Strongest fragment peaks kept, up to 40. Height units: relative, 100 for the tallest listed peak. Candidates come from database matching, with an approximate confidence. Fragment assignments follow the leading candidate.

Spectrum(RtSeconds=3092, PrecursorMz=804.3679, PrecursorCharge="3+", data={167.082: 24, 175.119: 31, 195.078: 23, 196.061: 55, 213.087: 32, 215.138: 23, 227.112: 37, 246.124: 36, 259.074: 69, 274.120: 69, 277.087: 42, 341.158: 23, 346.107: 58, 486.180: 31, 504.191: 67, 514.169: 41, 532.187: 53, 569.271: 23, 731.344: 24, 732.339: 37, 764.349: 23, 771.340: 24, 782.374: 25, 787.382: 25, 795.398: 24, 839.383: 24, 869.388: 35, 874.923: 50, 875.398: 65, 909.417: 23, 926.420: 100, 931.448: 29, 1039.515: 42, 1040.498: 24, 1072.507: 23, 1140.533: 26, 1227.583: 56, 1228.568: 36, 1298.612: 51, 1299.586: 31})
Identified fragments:
227.112	y2
341.158	y3
569.271	y5
732.339	y6
869.388	y7
926.420	y8
1039.515	y9
1140.533	y10
1227.583	y11
1298.612	y12
731.344	y13++
839.383	y15++
931.448	y17++
277.087	b2
213.087	b2-CH4SO
259.074	b2-H2O
346.107	b3-H2O
532.187	b4-H2O
215.138	int. TI
246.124	int. SW-CO
274.120	int. SW
Best hit: EM(ox)SWIADTYASTIGHYDINAH
Assignment confidence: very high
Chemical formula: C106H151N27O36S; Error: +11.7 ppm; Share of listed intensity explained: 58%; Backbone bonds with an ion: 14 of 20; Specificity: one end was not made by the enzyme; Residues whose order the peaks leave open: E1-M2, S3-W4, I5-A6, D7-T8, D17-I18, A20-H21

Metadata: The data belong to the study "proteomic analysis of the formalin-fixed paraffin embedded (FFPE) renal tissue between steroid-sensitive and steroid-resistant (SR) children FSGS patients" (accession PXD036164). Derived from Homo sapiens. The sample: material: kidney biopsy, formalin-fixed paraffin-embedded; clinical group: focal segmental glomerulosclerosis (children). Digestion enzyme: trypsin. Which instrument and fragmentation? Q Exactive HF and HCD.